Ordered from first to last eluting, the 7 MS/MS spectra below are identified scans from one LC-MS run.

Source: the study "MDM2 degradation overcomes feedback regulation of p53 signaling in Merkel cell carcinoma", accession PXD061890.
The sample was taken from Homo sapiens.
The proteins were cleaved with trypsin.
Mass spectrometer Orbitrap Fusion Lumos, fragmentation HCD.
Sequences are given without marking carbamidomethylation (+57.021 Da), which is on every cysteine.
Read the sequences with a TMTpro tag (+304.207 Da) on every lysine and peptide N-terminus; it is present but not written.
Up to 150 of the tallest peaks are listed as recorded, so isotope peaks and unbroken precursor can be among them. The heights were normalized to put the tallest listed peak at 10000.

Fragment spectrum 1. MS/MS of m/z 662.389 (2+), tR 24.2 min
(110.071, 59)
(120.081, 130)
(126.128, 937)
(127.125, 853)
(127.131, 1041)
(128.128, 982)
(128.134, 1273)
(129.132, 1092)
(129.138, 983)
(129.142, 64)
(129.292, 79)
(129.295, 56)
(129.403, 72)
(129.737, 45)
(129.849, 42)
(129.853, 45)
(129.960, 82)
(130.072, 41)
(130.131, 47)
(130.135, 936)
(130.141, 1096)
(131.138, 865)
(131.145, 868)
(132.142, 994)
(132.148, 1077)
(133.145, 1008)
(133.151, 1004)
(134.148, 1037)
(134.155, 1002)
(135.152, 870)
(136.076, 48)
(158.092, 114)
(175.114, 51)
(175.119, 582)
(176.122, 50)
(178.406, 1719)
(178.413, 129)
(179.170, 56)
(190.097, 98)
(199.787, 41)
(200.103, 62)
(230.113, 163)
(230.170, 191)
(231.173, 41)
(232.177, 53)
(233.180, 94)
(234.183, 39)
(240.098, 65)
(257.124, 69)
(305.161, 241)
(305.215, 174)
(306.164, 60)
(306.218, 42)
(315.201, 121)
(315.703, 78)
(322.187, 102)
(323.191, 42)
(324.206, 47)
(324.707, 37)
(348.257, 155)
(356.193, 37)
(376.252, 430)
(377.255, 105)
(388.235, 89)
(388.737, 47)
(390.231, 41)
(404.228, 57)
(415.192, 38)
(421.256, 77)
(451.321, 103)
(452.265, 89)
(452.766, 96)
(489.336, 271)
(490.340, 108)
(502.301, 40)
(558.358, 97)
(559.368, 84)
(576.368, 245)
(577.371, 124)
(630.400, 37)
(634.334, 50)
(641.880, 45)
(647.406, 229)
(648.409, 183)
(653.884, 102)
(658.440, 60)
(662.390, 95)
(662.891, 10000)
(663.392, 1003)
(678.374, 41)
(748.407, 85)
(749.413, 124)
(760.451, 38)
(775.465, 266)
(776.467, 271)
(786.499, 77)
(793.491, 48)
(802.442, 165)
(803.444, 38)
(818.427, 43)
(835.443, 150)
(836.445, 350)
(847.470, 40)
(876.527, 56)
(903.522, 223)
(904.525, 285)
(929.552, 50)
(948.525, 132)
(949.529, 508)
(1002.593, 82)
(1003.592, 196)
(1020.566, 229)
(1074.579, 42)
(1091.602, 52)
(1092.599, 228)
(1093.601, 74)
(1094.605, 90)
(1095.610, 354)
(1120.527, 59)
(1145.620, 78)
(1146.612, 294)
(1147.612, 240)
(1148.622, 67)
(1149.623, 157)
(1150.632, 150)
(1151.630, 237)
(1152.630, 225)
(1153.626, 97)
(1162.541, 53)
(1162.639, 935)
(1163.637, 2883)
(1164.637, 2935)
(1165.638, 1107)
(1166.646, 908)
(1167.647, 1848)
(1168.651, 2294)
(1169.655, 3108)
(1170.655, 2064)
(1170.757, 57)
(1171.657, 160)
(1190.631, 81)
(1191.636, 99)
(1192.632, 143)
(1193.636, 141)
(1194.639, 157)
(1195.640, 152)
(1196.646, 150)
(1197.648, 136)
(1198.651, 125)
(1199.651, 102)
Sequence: AISAQQVFR, probability 0.90
PTMs: only the fixed ones; Bonds covered: 8 of 8
Marked peaks: 120.081 = immonium F, 126.128 = tag reporter, 127.125 = tag reporter, 127.131 = tag reporter, 128.128 = tag reporter, 128.134 = tag reporter, 129.132 = tag reporter, 129.138 = tag reporter, 129.142 = tag reporter, 130.131 = tag reporter, 130.135 = tag reporter, 130.141 = tag reporter, 131.138 = tag reporter, 131.145 = tag reporter, 132.142 = tag reporter, 132.148 = tag reporter, 133.145 = tag reporter, 133.151 = tag reporter, 134.148 = tag reporter, 134.155 = tag reporter, 135.152 = tag reporter, 158.092 = y1-NH3, 175.119 = y1, 176.122 = y1 13C, 305.161 = y2-NH3, 305.215 = tag ion, 306.164 = y2-NH3 13C, 306.218 = tag ion 13C, 322.187 = y2, 323.191 = y2 13C, 348.257 = a1, 376.252 = b1, 377.255 = b1 13C, 404.228 = y3-NH3, 421.256 = y3, 489.336 = b2, 490.340 = b2 13C, 558.358 = b3-H2O, 576.368 = b3, 577.371 = b3 13C, 647.406 = b4, 648.409 = b4 13C, 662.390 = precursor 2+, 748.407 = y6, 775.465 = b5, 835.443 = y7, 903.522 = b6, 948.525 = y8, 1002.593 = b7

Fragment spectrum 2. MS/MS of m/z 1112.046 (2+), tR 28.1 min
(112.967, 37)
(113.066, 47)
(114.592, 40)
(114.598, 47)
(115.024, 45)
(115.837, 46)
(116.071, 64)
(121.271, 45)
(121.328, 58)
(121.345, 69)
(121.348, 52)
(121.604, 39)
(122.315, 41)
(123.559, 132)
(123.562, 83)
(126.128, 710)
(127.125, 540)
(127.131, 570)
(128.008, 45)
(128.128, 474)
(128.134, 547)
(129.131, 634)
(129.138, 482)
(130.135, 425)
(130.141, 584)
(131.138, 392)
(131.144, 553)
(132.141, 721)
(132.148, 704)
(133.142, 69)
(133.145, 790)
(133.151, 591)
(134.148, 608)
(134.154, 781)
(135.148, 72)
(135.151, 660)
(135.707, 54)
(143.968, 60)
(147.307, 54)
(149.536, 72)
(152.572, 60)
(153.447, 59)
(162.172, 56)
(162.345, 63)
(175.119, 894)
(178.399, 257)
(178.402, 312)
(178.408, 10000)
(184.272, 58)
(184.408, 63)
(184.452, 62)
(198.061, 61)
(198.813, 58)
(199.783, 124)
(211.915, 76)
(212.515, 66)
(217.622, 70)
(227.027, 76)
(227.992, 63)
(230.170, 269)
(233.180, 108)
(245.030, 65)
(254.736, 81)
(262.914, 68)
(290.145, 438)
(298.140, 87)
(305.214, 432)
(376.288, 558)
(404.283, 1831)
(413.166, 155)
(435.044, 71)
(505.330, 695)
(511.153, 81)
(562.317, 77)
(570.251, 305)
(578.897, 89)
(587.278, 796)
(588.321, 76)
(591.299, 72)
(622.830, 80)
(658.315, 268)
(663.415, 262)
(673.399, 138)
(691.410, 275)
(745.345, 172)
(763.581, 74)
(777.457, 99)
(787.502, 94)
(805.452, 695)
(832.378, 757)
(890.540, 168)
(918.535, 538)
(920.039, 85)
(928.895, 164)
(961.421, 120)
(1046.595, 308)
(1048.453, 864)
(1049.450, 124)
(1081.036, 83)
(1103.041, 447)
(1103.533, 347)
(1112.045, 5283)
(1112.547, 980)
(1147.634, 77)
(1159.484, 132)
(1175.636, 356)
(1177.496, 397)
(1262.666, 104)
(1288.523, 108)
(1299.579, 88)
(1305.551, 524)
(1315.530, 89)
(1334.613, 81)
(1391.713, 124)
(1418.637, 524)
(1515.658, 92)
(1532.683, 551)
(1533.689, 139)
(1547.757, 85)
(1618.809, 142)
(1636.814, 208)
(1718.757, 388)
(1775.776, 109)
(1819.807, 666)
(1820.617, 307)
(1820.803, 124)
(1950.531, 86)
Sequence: VTWNLQESESSAPAEDR, probability 0.99
PTMs: only the fixed ones; Bonds covered: 14 of 16
Marked peaks: 126.128 = tag reporter, 127.125 = tag reporter, 127.131 = tag reporter, 128.128 = tag reporter, 128.134 = tag reporter, 129.131 = tag reporter, 129.138 = tag reporter, 130.135 = tag reporter, 130.141 = tag reporter, 131.138 = tag reporter, 131.144 = tag reporter, 132.141 = tag reporter, 132.148 = tag reporter, 133.142 = tag reporter, 133.145 = tag reporter, 133.151 = tag reporter, 134.148 = tag reporter, 134.154 = tag reporter, 135.148 = tag reporter, 135.151 = tag reporter, 175.119 = y1, 290.145 = y2, 298.140 = int. PAE, 305.214 = tag ion, 376.288 = a1, 404.283 = b1, 413.166 = int. PAED, 505.330 = b2, 570.251 = y5-NH3, 587.278 = y5, 658.315 = y6, 663.415 = a3, 673.399 = b3-H2O, 691.410 = b3, 745.345 = y7, 777.457 = a4, 805.452 = b4, 832.378 = y8, 890.540 = a5, 918.535 = b5, 961.421 = y9, 1046.595 = b6, 1048.453 = y10, 1049.450 = y10 13C, 1103.041 = precursor-H2O 2+, 1103.533 = precursor-H2O 2+ 13C, 1112.045 = precursor 2+, 1112.547 = precursor 2+ 13C, 1147.634 = a7, 1159.484 = y11-H2O, 1175.636 = b7, 1177.496 = y11, 1262.666 = b8, 1288.523 = y12-NH3, 1305.551 = y12, 1391.713 = b9, 1418.637 = y13, 1515.658 = y14-NH3, 1532.683 = y14, 1533.689 = y14 13C, 1547.757 = b11-H2O, 1618.809 = b12-H2O, 1636.814 = b12, 1718.757 = y15, 1819.807 = y16, 1820.803 = y16 13C

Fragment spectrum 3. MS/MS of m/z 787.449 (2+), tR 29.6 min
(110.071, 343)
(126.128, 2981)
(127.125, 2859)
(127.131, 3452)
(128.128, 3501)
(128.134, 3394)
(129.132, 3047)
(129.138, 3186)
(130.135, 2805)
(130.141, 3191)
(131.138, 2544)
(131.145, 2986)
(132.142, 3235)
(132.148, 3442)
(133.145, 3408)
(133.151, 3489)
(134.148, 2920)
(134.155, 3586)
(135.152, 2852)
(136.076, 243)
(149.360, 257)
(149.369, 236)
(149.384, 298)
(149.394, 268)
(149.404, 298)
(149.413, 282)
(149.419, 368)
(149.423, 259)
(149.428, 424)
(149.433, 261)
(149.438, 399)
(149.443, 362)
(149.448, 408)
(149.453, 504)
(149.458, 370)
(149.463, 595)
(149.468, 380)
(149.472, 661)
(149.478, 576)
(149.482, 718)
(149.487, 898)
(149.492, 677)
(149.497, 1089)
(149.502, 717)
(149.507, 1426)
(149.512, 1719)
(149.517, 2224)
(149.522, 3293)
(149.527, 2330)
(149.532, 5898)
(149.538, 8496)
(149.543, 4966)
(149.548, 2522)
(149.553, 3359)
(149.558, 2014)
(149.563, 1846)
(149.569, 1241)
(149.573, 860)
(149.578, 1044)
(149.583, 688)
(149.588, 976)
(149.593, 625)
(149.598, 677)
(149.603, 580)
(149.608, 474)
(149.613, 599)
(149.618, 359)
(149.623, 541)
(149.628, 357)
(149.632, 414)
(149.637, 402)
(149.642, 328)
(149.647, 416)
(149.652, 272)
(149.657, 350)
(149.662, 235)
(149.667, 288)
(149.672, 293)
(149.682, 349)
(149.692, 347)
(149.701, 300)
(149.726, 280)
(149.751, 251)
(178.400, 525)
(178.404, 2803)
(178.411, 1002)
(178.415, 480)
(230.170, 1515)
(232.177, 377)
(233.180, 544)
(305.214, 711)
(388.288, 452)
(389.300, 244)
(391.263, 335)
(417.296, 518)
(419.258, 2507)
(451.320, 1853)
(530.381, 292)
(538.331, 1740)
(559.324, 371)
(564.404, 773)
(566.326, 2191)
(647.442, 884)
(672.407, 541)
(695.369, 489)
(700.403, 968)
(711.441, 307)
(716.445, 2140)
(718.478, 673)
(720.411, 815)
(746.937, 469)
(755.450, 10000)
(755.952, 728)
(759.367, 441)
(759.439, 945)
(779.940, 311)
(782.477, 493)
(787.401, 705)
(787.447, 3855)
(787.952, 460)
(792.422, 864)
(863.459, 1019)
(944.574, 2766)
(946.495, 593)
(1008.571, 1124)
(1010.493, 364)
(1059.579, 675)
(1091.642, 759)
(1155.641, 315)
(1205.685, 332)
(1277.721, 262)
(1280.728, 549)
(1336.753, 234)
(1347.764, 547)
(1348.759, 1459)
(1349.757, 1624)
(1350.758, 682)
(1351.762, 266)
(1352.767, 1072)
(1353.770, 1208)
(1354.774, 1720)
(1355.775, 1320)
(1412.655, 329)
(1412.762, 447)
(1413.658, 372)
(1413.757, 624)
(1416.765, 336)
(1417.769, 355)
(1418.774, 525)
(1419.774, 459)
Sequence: NFPEAM[+15.9949]LK, probability 0.90
PTMs: oxidation on M6; Bonds covered: 6 of 7
Marked peaks: 126.128 = tag reporter, 127.125 = tag reporter, 127.131 = tag reporter, 128.128 = tag reporter, 128.134 = tag reporter, 129.132 = tag reporter, 129.138 = tag reporter, 130.135 = tag reporter, 130.141 = tag reporter, 131.138 = tag reporter, 131.145 = tag reporter, 132.142 = tag reporter, 132.148 = tag reporter, 133.145 = tag reporter, 133.151 = tag reporter, 134.148 = tag reporter, 134.155 = tag reporter, 135.152 = tag reporter, 305.214 = tag ion, 391.263 = a1, 419.258 = b1, 451.320 = y1, 538.331 = a2, 564.404 = y2, 566.326 = b2, 647.442 = y3-CH4SO, 711.441 = y3, 718.478 = y4-CH4SO, 755.450 = precursor-CH4SO 2+, 755.952 = precursor-CH4SO 2+ 13C, 782.477 = y4, 787.447 = precursor 2+, 787.952 = precursor 2+ 13C, 792.422 = b4, 863.459 = b5, 944.574 = y6-CH4SO, 946.495 = b6-CH4SO, 1008.571 = y6, 1010.493 = b6, 1059.579 = b7-CH4SO, 1091.642 = y7-CH4SO, 1155.641 = y7

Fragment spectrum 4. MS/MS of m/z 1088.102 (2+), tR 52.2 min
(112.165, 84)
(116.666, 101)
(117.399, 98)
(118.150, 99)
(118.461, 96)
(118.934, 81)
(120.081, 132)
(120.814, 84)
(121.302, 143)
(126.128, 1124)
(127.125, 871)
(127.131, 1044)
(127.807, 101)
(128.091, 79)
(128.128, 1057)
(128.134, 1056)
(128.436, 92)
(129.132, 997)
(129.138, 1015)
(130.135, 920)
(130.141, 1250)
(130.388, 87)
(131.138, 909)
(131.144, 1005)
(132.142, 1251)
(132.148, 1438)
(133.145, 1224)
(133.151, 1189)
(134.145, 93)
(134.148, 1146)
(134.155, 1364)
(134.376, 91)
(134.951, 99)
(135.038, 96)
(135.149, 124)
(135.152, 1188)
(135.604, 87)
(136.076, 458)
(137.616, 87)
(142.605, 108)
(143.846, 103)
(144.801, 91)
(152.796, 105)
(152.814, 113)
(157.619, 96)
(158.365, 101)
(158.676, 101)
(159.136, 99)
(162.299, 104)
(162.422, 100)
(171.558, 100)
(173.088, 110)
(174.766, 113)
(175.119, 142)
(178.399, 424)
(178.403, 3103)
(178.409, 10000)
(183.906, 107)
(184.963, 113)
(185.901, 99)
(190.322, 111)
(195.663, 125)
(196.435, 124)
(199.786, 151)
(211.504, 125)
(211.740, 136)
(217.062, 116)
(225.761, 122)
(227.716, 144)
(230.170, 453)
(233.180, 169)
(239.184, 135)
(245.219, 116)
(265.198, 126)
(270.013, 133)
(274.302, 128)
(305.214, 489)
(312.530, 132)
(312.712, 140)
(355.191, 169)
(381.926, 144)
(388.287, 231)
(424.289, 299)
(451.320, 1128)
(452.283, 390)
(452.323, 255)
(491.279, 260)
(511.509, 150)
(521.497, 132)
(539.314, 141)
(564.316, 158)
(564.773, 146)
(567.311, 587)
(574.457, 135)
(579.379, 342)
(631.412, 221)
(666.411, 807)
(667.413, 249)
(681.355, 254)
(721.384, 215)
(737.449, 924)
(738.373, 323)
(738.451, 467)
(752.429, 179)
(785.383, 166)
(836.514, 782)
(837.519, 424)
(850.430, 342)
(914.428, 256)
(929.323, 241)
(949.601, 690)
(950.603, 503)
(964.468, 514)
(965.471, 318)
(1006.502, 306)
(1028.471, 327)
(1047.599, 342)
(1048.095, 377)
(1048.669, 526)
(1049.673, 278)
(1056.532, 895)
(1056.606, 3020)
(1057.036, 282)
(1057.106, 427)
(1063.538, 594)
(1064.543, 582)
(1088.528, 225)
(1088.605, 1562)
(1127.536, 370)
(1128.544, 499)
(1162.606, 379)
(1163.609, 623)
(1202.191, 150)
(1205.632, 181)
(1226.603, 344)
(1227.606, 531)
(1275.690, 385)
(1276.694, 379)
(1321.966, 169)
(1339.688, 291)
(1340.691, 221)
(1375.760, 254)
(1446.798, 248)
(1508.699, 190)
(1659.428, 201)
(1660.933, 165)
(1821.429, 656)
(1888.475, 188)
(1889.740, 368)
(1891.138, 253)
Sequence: FDM[+15.9949]AENVVIVASQK, probability 0.99
PTMs: oxidation on M3; Bonds covered: 12 of 13
Marked peaks: 120.081 = immonium F, 126.128 = tag reporter, 127.125 = tag reporter, 127.131 = tag reporter, 128.128 = tag reporter, 128.134 = tag reporter, 129.132 = tag reporter, 129.138 = tag reporter, 130.135 = tag reporter, 130.141 = tag reporter, 131.138 = tag reporter, 131.144 = tag reporter, 132.142 = tag reporter, 132.148 = tag reporter, 133.145 = tag reporter, 133.151 = tag reporter, 134.145 = tag reporter, 134.148 = tag reporter, 134.155 = tag reporter, 135.149 = tag reporter, 135.152 = tag reporter, 305.214 = tag ion, 424.289 = a1, 451.320 = y1, 452.283 = b1, 452.323 = y1 13C, 539.314 = a2, 567.311 = b2, 579.379 = y2, 666.411 = y3, 667.413 = y3 13C, 721.384 = b4-CH4SO, 737.449 = y4, 738.451 = y4 13C, 785.383 = b4, 836.514 = y5, 837.519 = y5 13C, 850.430 = b5-CH4SO, 914.428 = b5, 949.601 = y6, 950.603 = y6 13C, 964.468 = b6-CH4SO, 965.471 = b6-CH4SO 13C, 1028.471 = b6, 1048.669 = y7, 1049.673 = y7 13C, 1063.538 = b7-CH4SO, 1064.543 = b7-CH4SO 13C, 1127.536 = b7, 1128.544 = b7 13C, 1162.606 = b8-CH4SO, 1226.603 = b8, 1275.690 = b9-CH4SO, 1276.694 = b9-CH4SO 13C, 1339.688 = b9, 1340.691 = b9 13C

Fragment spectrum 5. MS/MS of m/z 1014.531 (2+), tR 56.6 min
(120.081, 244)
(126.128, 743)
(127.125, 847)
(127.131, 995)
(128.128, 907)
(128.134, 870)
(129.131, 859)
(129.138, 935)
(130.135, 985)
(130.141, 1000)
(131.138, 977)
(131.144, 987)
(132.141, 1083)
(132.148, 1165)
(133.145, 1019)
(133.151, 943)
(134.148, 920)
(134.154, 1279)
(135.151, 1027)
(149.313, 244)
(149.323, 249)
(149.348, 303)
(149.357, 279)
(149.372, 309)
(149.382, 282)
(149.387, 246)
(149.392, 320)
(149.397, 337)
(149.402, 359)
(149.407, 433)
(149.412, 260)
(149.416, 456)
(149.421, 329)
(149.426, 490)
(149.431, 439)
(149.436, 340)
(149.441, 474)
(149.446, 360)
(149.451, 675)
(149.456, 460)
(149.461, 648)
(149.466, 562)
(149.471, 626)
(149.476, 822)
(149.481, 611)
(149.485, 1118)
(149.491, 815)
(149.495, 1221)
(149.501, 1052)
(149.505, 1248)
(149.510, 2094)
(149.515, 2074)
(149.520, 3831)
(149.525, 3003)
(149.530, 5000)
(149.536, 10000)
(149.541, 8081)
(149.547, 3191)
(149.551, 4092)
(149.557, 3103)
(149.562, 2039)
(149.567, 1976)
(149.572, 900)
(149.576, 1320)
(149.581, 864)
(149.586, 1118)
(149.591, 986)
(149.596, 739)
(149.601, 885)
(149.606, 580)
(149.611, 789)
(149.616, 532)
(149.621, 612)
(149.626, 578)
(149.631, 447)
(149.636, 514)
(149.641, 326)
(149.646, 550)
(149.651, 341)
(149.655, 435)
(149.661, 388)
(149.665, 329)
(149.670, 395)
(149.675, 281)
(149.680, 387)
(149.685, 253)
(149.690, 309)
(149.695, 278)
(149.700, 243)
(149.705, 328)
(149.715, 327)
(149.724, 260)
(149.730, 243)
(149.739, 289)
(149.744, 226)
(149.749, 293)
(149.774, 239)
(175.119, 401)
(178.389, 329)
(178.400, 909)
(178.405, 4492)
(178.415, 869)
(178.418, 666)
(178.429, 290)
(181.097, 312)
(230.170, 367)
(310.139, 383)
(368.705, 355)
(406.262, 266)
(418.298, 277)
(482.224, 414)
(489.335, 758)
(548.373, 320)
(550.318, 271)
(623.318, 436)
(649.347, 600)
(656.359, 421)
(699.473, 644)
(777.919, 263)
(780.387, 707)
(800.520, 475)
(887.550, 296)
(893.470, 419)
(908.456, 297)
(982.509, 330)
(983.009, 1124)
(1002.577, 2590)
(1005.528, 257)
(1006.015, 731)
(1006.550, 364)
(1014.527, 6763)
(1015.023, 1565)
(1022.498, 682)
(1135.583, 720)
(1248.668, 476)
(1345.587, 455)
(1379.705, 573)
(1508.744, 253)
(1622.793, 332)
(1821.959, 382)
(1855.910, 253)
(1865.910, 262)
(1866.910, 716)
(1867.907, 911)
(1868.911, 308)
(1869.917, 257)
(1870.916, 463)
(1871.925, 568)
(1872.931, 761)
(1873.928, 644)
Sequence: TNEMLLNFNNLSSAR, probability 0.90
PTMs: only the fixed ones; Bonds covered: 8 of 14
Marked peaks: 120.081 = immonium F, 126.128 = tag reporter, 127.125 = tag reporter, 127.131 = tag reporter, 128.128 = tag reporter, 128.134 = tag reporter, 129.131 = tag reporter, 129.138 = tag reporter, 130.135 = tag reporter, 130.141 = tag reporter, 131.138 = tag reporter, 131.144 = tag reporter, 132.141 = tag reporter, 132.148 = tag reporter, 133.145 = tag reporter, 133.151 = tag reporter, 134.148 = tag reporter, 134.154 = tag reporter, 135.151 = tag reporter, 175.119 = y1, 406.262 = b1, 649.347 = b3, 780.387 = b4, 893.470 = b5, 908.456 = y8, 1005.528 = precursor-H2O 2+, 1006.015 = precursor-NH3 2+, 1006.550 = b6, 1014.527 = precursor 2+, 1015.023 = precursor 2+ 13C, 1022.498 = y9, 1135.583 = y10, 1248.668 = y11, 1379.705 = y12, 1508.744 = y13, 1622.793 = y14

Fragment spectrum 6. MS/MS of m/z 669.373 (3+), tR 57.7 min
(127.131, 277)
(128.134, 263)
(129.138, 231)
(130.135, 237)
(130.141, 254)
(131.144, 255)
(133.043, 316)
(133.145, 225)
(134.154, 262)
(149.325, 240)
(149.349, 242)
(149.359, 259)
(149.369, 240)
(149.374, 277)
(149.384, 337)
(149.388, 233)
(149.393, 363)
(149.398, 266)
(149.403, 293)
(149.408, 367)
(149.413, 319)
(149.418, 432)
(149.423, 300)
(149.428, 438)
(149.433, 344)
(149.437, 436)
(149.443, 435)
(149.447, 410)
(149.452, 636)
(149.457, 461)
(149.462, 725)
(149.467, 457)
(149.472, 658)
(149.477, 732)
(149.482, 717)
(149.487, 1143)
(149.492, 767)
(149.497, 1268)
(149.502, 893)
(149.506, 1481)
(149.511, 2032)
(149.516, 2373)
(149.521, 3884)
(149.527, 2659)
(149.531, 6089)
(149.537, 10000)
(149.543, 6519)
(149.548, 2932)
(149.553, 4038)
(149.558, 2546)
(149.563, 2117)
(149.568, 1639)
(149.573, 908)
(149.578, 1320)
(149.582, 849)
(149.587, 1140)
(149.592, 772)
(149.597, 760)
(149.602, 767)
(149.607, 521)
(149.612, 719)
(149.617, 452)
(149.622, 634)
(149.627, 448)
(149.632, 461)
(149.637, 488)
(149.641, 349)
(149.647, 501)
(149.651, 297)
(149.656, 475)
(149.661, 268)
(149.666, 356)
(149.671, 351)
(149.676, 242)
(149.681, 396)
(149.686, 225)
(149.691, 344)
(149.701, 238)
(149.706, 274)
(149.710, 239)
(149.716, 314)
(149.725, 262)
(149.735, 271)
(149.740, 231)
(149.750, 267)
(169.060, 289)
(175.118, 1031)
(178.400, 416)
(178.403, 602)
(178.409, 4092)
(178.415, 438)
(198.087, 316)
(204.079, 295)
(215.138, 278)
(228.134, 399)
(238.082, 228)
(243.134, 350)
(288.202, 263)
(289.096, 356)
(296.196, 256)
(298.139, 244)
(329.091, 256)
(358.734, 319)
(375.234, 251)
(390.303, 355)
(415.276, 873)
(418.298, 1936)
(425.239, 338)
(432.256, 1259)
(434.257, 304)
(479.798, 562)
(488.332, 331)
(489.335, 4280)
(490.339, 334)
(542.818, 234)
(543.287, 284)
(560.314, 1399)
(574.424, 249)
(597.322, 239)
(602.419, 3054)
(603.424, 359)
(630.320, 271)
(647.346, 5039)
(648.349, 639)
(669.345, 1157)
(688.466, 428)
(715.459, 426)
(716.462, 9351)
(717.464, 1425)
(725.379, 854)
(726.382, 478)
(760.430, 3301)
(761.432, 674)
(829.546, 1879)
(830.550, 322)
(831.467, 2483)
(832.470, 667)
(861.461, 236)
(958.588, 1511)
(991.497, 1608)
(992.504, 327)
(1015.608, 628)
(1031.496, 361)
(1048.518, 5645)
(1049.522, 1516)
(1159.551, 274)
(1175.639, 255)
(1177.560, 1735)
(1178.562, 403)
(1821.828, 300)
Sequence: IALNLEGCALSQGSLR, probability 0.99
PTMs: only the fixed ones; Bonds covered: 15 of 15
Marked peaks: 127.131 = tag reporter, 128.134 = tag reporter, 129.138 = tag reporter, 130.135 = tag reporter, 130.141 = tag reporter, 131.144 = tag reporter, 133.043 = immonium C(cam), 133.145 = tag reporter, 134.154 = tag reporter, 175.118 = y1, 288.202 = y2, 289.096 = int. GCA, 375.234 = y3, 390.303 = a1, 418.298 = b1, 432.256 = y4, 489.335 = b2, 490.339 = b2 13C, 543.287 = y5-NH3, 560.314 = y5, 574.424 = a3, 602.419 = b3, 603.424 = b3 13C, 630.320 = y6-NH3, 647.346 = y6, 648.349 = y6 13C, 688.466 = a4, 716.462 = b4, 717.464 = b4 13C, 760.430 = y7, 761.432 = y7 13C, 829.546 = b5, 830.550 = b5 13C, 831.467 = y8, 832.470 = y8 13C, 958.588 = b6, 991.497 = y9, 992.504 = y9 13C, 1015.608 = b7, 1031.496 = y10-NH3, 1048.518 = y10, 1049.522 = y10 13C, 1159.551 = y11-H2O, 1175.639 = b8, 1177.560 = y11, 1178.562 = y11 13C

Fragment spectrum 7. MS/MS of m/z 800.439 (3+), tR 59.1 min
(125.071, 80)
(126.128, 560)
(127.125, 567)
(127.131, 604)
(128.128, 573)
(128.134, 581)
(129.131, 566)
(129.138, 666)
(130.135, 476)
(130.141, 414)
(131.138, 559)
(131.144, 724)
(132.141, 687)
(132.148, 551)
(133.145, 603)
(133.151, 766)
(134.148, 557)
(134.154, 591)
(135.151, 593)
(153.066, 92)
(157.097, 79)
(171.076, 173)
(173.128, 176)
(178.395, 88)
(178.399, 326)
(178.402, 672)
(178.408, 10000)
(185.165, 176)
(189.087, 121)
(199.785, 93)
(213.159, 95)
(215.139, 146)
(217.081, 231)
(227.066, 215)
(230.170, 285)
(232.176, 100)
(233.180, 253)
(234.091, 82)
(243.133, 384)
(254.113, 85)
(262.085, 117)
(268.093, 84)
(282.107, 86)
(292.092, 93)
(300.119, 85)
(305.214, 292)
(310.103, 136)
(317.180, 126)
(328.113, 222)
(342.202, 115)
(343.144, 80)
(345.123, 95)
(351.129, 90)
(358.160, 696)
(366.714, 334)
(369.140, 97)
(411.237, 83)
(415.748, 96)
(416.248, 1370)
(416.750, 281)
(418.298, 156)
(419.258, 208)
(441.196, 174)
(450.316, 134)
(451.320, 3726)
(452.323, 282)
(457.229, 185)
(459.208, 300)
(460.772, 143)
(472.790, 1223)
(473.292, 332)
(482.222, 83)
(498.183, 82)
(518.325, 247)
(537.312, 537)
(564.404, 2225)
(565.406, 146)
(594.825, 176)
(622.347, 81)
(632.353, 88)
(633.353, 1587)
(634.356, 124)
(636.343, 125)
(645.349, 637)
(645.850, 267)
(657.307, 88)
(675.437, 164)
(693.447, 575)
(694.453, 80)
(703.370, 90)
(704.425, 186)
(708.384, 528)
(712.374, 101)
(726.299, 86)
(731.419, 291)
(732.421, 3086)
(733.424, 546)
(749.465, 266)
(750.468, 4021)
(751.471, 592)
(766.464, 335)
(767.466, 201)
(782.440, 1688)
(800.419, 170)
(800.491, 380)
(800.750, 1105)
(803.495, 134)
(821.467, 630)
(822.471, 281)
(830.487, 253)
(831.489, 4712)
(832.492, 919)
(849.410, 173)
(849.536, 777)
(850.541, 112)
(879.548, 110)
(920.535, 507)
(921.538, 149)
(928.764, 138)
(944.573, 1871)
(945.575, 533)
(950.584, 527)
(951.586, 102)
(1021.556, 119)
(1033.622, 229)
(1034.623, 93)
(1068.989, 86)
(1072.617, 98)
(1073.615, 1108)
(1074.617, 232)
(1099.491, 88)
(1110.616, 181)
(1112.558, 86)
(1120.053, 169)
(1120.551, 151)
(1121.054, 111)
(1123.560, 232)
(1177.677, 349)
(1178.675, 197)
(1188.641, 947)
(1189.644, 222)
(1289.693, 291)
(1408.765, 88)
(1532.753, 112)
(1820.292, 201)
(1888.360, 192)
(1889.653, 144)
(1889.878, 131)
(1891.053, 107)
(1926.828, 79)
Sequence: NVDVVLEDTCTVGEIK, probability 0.99
PTMs: only the fixed ones; Bonds covered: 15 of 15
Marked peaks: 126.128 = tag reporter, 127.125 = tag reporter, 127.131 = tag reporter, 128.128 = tag reporter, 128.134 = tag reporter, 129.131 = tag reporter, 129.138 = tag reporter, 130.135 = tag reporter, 130.141 = tag reporter, 131.138 = tag reporter, 131.144 = tag reporter, 132.141 = tag reporter, 132.148 = tag reporter, 133.145 = tag reporter, 133.151 = tag reporter, 134.148 = tag reporter, 134.154 = tag reporter, 135.151 = tag reporter, 157.097 = int. VG, 185.165 = int. VL-CO, 189.087 = int. DT-CO, 213.159 = int. VL, 215.139 = int. LE-CO, 217.081 = int. DT, 234.091 = int. TC-CO, 243.133 = int. LE, 262.085 = int. TC, 305.214 = tag ion, 342.202 = int. VLE, 358.160 = int. LED, 419.258 = b1, 451.320 = y1, 452.323 = y1 13C, 457.229 = int. VLED, 459.208 = int. LEDT, 518.325 = b2, 564.404 = y2, 565.406 = y2 13C, 633.353 = b3, 634.356 = b3 13C, 675.437 = y3-H2O, 693.447 = y3, 694.453 = y3 13C, 704.425 = a4, 732.421 = b4, 733.424 = b4 13C, 750.468 = y4, 751.471 = y4 13C, 803.495 = a5, 831.489 = b5, 832.492 = b5 13C, 849.536 = y5, 850.541 = y5 13C, 944.573 = b6, 945.575 = b6 13C, 950.584 = y6, 951.586 = y6 13C, 1073.615 = b7, 1074.617 = b7 13C, 1110.616 = y7, 1188.641 = b8, 1189.644 = b8 13C, 1289.693 = b9, 1532.753 = b11-H2O